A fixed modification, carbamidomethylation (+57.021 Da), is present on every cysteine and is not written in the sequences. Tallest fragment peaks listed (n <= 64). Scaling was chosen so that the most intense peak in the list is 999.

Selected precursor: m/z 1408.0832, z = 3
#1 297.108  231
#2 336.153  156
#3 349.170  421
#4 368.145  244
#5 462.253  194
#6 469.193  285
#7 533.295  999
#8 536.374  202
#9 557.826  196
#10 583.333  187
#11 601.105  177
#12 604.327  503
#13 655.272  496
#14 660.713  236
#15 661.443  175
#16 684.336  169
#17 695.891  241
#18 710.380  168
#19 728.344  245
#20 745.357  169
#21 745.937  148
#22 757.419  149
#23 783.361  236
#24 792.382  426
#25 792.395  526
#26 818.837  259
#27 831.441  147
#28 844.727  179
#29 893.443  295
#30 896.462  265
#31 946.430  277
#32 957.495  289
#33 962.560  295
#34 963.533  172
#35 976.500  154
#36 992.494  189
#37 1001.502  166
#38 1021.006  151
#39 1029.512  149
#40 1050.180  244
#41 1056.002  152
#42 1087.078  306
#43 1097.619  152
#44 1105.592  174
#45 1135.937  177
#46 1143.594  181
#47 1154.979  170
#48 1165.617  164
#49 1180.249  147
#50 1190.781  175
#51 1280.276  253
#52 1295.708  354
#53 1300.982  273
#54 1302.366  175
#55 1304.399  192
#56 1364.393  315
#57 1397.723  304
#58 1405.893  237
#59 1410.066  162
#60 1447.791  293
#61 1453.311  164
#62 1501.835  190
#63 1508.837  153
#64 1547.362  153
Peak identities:
- 297.108: y2+ +YD
- 368.145: y3+ +A
- 469.193: y4+ +T
- 655.272: y5+ +W
- 783.361: y6+ +K
- 946.430: y7+ +Y
- 710.380: b12++
- 1508.837: b26++
Interpretation: KPLNIYFGFIPEIIFMSSLFGYLVILIFYKWTAYD (0.55)
Neutral mass: 4221.228 Da

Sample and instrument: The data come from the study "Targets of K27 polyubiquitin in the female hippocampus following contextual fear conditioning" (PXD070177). The sample analysed here came from Rattus norvegicus. Experimental condition: strain: Sprague-Dawley; material: dorsal hippocampus CA1; extract: K27 polyubiquitin immunoprecipitation; sex: female. Peptides were generated by digestion with trypsin. Spectrometer: Bruker Daltonics timsTOF series.